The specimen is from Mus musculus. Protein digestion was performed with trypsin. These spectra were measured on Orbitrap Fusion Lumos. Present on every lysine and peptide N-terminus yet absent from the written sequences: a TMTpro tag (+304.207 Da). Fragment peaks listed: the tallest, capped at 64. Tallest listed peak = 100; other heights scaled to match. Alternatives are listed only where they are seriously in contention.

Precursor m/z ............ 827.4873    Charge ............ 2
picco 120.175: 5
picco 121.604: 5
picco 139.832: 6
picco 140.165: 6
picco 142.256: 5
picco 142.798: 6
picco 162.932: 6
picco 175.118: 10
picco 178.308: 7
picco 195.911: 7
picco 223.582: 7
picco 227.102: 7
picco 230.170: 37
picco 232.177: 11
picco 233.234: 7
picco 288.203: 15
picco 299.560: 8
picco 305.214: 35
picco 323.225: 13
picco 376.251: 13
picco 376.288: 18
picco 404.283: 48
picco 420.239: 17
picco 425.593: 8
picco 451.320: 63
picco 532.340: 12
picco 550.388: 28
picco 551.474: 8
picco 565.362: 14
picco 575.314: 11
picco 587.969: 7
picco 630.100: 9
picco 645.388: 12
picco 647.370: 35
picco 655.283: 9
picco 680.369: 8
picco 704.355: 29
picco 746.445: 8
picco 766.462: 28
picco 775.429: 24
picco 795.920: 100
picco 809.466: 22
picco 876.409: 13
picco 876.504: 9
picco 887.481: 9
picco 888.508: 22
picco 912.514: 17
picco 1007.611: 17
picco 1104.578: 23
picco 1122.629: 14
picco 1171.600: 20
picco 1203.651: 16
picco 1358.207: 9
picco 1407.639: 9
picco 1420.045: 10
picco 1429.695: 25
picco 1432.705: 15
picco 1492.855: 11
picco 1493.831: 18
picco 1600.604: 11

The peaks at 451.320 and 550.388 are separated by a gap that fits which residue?
It works out to 99.068, which fits valine (V) (residue mass 99.068).

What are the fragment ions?
451.32 = y1 | 550.39 = y2 | 766.46 = y4 | 1007.61 = y6 | 1122.63 = y7 | 404.28 = b1 | 532.34 = b2 | 647.37 = b3 | 775.43 = b4 | 888.51 = b5 | 1104.58 = b7 | 1203.65 = b8 | 376.29 = a1 | 305.21 = intact tag

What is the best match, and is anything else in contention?
#1 VQDQLSEVK | 99%